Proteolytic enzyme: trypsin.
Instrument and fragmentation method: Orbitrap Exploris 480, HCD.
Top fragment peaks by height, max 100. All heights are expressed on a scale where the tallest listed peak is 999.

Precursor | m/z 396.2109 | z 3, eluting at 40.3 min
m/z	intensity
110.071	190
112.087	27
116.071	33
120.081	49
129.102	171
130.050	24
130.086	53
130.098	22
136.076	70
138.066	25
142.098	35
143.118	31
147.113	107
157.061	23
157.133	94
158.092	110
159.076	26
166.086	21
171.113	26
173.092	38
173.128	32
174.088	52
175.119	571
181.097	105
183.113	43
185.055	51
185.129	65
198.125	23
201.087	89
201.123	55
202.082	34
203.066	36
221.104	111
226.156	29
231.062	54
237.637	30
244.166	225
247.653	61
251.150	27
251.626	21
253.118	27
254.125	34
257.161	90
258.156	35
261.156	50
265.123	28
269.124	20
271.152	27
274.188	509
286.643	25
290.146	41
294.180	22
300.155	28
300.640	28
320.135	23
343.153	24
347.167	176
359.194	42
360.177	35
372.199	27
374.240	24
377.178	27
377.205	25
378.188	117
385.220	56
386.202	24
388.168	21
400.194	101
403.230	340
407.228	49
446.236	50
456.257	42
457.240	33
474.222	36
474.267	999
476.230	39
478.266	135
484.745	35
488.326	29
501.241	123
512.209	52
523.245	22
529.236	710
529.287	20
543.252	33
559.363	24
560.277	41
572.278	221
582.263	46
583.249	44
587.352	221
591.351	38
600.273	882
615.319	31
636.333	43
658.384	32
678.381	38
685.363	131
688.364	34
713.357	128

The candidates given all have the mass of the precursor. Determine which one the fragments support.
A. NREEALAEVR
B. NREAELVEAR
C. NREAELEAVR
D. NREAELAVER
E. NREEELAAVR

Option: A; peptide: NREEALAEVR. The matched b and y ions number 15 for A, 10 for B, 11 for C, 11 for D and 7 for E.

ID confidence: very strong
Assignments: 474.267 -> y(4) | 600.273 -> b(5) | 529.236 -> b(4) | 175.119 -> y(1) | 274.188 -> y(2) | 403.230 -> y(3) | 587.352 -> y(5) | 572.278 -> a(5) | 685.363 -> a(6) | 713.357 -> b(6) | 501.241 -> a(4) | 158.092 -> y(1)-NH3 | 400.194 -> b(3) | 157.133 -> int. AL-CO | 257.161 -> y(2)-NH3 | 201.087 -> int. EA | 185.129 -> int. AL | 385.220 -> y(3)-H2O | 512.209 -> b(4)-NH3 | 582.263 -> b(5)-H2O | 583.249 -> b(5)-NH3 | 456.257 -> y(4)-H2O | 173.092 -> int. EA-CO | 254.125 -> b(2)-NH3 | 457.240 -> y(4)-NH3 | 658.384 -> y(6) | 237.637 -> y(4)^2+ | 300.155 -> int. AEV | 265.123 -> b(4)^2+ | 300.640 -> b(5)^2+ | 271.152 -> b(2) | 112.087 -> imm(R-NH3) | 372.199 -> a(3) | 386.202 -> y(3)-NH3 | 294.180 -> y(5)^2+